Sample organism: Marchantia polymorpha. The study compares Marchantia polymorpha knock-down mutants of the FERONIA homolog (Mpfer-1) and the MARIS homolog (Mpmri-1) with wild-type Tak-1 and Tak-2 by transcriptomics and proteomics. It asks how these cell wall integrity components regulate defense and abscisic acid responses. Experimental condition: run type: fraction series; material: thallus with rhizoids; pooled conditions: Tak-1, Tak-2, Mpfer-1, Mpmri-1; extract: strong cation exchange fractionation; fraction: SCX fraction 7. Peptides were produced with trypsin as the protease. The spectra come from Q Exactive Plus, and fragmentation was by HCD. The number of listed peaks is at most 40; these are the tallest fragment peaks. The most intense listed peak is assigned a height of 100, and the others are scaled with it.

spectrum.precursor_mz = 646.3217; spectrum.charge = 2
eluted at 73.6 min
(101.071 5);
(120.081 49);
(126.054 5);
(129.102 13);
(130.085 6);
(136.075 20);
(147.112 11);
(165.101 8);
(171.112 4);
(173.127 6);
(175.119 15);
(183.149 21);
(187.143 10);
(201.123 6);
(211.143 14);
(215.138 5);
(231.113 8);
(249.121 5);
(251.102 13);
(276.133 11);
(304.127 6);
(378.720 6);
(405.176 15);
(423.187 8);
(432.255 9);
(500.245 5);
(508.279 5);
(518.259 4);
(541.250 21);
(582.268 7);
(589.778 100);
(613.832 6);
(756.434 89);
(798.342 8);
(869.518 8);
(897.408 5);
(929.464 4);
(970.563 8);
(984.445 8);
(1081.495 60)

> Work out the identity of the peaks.
175.12 (y1 +R) | 582.27 (y4 +EMF) | 798.34 (y6 +TD) | 897.41 (y7 +V) | 984.45 (y8 +S) | 1081.50 (y9 +P) | 541.25 (y9++) | 589.78 (y10++ +P) | 211.14 (b2 +IP) | 183.15 (a2) | 173.13 (int. VT-CO) | 201.12 (int. VT) | 120.08 (imm F)

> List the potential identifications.
IPPSVTDEMFR
Confidence in the match: 99%
Further peaks fit a co-eluting peptide: SSFTLPATNVVR (2+, m/z 646.35): 423.19 (b4) | 756.43 (y7) | 869.52 (y8) | 970.56 (y9)